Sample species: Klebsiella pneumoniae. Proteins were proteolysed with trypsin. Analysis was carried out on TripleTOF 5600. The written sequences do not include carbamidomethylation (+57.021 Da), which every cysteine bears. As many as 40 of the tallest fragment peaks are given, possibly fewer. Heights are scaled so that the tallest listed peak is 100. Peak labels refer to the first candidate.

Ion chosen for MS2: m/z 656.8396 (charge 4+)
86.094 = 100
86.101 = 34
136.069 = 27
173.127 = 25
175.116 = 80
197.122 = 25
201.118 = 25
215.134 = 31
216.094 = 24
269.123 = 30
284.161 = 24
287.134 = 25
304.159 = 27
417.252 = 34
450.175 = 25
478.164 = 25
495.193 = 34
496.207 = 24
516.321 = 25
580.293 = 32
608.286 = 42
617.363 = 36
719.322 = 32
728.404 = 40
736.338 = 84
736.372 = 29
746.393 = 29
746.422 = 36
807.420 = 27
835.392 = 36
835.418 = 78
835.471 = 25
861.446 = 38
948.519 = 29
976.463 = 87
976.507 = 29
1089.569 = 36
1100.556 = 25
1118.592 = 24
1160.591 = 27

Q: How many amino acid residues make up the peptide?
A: 23 residues long.

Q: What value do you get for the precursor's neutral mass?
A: In daltons, 2623.329, from (m/z − 1.00728) × 4.

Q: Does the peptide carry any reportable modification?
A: None to report.

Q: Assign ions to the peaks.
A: y1 175.116; y2 304.159; y3 417.252; y4 516.321; y5 617.363; y6 746.393; y7 861.446; y8 976.463; y10 1160.591; b4 495.193; b5 608.286; b6 736.338; b7 835.418; y2-NH3 287.134; y6-H2O 728.404; y13-NH3(2+) 736.372; b4-NH3 478.164; b6-NH3 719.322; a7 807.420; L/I immonium 86.094

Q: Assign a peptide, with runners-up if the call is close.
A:
1. NNEHIQVITSLTNALDDETVIER (secure)

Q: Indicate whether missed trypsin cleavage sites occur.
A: Count: 0.

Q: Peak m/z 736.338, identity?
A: It is b6 at m/z 736.338: the first 6 residues (NNEHIQ), charge 1+.